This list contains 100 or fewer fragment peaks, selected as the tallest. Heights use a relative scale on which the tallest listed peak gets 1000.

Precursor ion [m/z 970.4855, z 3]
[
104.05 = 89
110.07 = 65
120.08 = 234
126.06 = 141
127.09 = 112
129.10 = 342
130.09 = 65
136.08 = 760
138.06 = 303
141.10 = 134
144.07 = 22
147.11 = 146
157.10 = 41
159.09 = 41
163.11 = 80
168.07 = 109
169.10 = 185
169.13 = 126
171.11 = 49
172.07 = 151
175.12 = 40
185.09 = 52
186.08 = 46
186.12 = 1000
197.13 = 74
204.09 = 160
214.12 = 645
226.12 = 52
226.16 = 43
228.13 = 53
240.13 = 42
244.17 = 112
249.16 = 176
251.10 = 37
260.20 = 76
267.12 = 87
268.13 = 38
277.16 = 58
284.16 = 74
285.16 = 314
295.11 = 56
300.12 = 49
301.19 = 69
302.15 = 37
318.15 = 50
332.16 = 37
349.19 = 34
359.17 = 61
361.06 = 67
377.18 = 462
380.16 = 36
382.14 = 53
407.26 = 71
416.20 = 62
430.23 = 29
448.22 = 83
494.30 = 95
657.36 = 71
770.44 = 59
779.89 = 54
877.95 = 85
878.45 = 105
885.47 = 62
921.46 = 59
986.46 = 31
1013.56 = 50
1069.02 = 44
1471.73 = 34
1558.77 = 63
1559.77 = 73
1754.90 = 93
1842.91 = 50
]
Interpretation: NVYINGIMYSPVSNTNEKDIYSFLK, probability 99%
PTMs: none
Share of listed intensity explained: 75%
Cleavages seen: 14 of 24
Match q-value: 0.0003
Neutral mass: 2908.435 Da
Order not fixed by the main ion series: N1-V2, I4-Y9, P11-V12, N14-E17
Marked peaks: imm. M 104.05; imm. F 120.08; y(1)-H2O 129.10; y(1)-NH3 130.09; imm. Y 136.08; y(1) 147.11; internal SP-CO 157.10; internal PV-CO 169.13; internal GI 171.11; internal NG 172.07; internal SP 185.09; a(2) 186.12; internal PV 197.13; b(2) 214.12; internal IN 228.13; internal YI-CO 249.16; internal YS 251.10; y(2) 260.20; internal MY-CO 267.12; internal YI 277.16; internal SPV 284.16; internal ING 285.16; internal MY 295.11; internal GIM 302.15; a(3) 349.19; b(3)-H2O 359.17; b(3) 377.18; internal MYS 382.14; y(3) 407.26; internal NGIM 416.20; internal YING 448.22; y(4) 494.30; y(5) 657.36; y(6) 770.44; y(13)(2+) 779.89; y(15)(2+) 877.95; y(15)(2+) M+1 878.45; y(7) 885.47; y(16)(2+) 921.46; y(8) 1013.56; y(12) 1471.73; y(13) 1558.77; y(13) M+1 1559.77; y(15) 1754.90

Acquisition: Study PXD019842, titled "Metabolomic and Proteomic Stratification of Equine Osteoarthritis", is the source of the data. Organism of origin: Equus caballus. The protease here was trypsin. Instrument for these spectra: Q Exactive.